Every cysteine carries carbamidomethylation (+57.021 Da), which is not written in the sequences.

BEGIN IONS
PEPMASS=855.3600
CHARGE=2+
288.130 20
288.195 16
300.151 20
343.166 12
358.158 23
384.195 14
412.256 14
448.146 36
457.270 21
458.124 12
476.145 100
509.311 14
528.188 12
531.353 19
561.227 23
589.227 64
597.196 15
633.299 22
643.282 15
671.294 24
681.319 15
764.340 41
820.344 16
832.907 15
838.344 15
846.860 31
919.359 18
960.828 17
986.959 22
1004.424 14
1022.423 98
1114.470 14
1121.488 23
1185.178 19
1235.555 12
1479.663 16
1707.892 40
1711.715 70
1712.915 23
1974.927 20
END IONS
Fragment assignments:
b4	476.15
y8	1022.42
b5	589.23
y6	764.34
a4	448.15
int(DEL)	358.16
y9	1121.49
y5	633.30
Likeliest peptide: ACDELVEEMEHYGK
How sure: probable, 90%
PTMs: only the fixed ones
Calculated monoisotopic mass: 1708.7073 Da
Mass error: -1.1 ppm
Matched intensity: 39%
Bonds covered: 5 of 13
From protein: Procollagen-lysine,2-oxoglutarate 5-dioxygenase 2 (PLOD2, O00469)
Protein positions: 575-588
Neutral mass: 1708.705 Da
Order taken from the database: A1-E4, E10-K14

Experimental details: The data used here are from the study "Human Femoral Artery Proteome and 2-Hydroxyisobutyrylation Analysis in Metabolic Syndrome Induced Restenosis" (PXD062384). Sample from Homo sapiens. Protease: trypsin. The instrument was timsTOF Pro. Fragment peaks have been charge-reduced to 1+ wherever their charge could be determined.